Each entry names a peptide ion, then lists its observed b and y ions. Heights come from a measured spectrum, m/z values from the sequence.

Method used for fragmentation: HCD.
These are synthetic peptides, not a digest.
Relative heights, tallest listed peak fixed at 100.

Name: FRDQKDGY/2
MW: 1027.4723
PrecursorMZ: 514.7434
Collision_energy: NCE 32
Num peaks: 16
182.08 58 y1
239.10 43 y2
304.18 12 b2
338.18 8 b5^2+
354.13 10 y3
395.70 100 b6^2+
419.20 63 b3
424.21 60 b7^2+
441.21 4 y7^2+
482.22 10 y4
547.26 46 b4
610.28 11 y5
675.36 70 b5
725.31 11 y6
790.38 52 b6
847.41 18 b7

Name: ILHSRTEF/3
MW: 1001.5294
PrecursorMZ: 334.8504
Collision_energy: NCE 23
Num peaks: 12
166.09 22 y1
182.62 1 b3^2+
227.18 4 b2
304.19 2 b5^2+
354.71 3 b6^2+
364.23 5 b3
388.69 55 y6^2+
419.23 33 b7^2+
445.23 100 y7^2+
552.28 2 y4
639.31 44 y5
776.37 5 y6

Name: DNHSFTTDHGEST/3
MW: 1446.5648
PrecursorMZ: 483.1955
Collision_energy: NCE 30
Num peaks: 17
120.07 100 y1
207.10 15 y2
230.08 7 b2
367.14 35 b3
393.16 17 y4
454.17 32 b4
497.71 15 y9^2+
528.21 15 b9^2+
541.23 15 y10^2+
556.72 37 b10^2+
601.24 14 b5
621.24 65 b11^2+
645.25 9 y6
664.76 25 b12^2+
746.30 18 y7
847.34 10 y8
918.36 19 b8

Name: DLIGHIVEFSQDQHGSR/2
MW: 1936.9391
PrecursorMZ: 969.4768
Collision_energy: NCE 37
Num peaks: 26
175.12 9 y1
229.12 24 b2
262.15 4 y2
319.17 12 y3
342.20 5 b3
399.22 4 b4
456.23 12 y4
531.24 2 y9^2+
536.28 74 b5
584.29 69 y5
649.37 26 b6
699.32 11 y6
701.84 2 y12^2+
748.44 7 b7
770.37 5 y13^2+
798.88 4 y14^2+
827.38 8 y7
877.48 5 b8
914.41 27 y8
1061.48 38 y9
1190.52 49 y10
1289.59 100 y11
1354.66 2 b12
1402.67 43 y12
1539.73 5 y13
1596.75 15 y14

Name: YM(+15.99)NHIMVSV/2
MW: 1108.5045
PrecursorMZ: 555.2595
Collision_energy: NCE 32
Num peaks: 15
118.09 34 y1
205.12 100 y2
281.61 2 b4^2+
304.19 4 y3
311.11 4 b2
338.15 19 b5^2+
403.67 13 b6^2+
425.15 3 b3
453.20 2 b7^2+
496.72 4 b8^2+
562.21 46 b4
675.29 60 b5
806.33 66 b6
905.40 28 b7
992.43 6 b8

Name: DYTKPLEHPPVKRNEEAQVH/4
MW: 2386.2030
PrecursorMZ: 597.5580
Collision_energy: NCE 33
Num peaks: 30
156.08 100 y1
255.15 8 y2
279.10 11 b2
380.15 5 b3
383.20 1 y3
436.23 10 y11^3+
454.24 3 y4
468.58 49 y12^3+
469.25 13 b12^3+
492.74 10 b8^2+
514.27 4 y13^3+
555.79 1 y9^2+
557.29 2 y14^3+
594.98 2 y15^3+
627.33 48 y16^3+
645.33 3 b16^3+
653.85 28 y11^2+
669.01 1 b17^3+
670.03 8 y17^3+
702.37 46 y12^2+
703.38 12 b12^2+
703.71 8 y18^3+
711.70 6 b18^3+
744.72 2 b19^3+
770.90 6 y13^2+
835.42 3 y14^2+
847.42 6 b7
940.49 8 y16^2+
984.48 8 b8
1067.04 1 b18^2+

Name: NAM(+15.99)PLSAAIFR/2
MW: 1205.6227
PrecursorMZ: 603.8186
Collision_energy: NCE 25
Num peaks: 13
186.09 6 b2
322.19 2 y2
333.12 29 b3
435.27 2 y3
437.76 10 y8^2+
506.31 3 y4
511.28 27 y9^2+
543.26 1 b5
577.35 4 y5
664.38 11 y6
777.46 3 y7
874.51 100 y8
1021.55 6 y9